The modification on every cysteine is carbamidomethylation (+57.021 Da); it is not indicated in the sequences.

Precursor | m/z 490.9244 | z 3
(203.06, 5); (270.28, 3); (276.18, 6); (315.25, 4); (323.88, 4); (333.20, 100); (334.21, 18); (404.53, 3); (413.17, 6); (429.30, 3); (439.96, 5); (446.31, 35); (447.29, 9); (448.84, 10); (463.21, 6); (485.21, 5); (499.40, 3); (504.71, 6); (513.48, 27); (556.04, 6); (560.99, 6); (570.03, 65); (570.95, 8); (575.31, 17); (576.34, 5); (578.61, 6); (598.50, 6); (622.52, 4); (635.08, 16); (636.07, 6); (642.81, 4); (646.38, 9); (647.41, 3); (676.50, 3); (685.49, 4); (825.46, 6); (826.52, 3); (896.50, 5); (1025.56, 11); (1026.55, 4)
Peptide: SDLIHSTAAELGTR (confidence 99%)
Modified residues: none
Chemical formula: C61H103N19O23
Calculated monoisotopic mass: 1469.7474 Da
Explained intensity: 79%
Bonds covered: 7 of 13
Protein: Glutamyl-tRNA(Gln) amidotransferase subunit A (gatA, A0A9X5LTY4)
Stretches of unproven order: S1-D2, I4-A8, T13-R14
Fragment annotation:
203.06,b2
276.18,y2
315.25,y3-18
323.88,y6(2+)
333.20,y3
413.17,b8(2+)
446.31,y4
447.29,y4 iso1
448.84,b9(2+)
513.48,b10(2+)
570.03,b11(2+)
575.31,y5
576.34,y5 iso1
578.61,y11(2+)
598.50,b12(2+)
635.08,y12(2+)
646.38,y6
647.41,y6 iso1
825.46,b8
826.52,b8 iso1
896.50,b9
1025.56,b10 or y10-17

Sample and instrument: In terms of species, the sample is from Cutibacterium granulosum DSM 20700. Proteins were proteolysed with trypsin. Precursors were fragmented using CID; instrument: Orbitrap Fusion Lumos. Fragment m/z values are accurate only to about 0.5.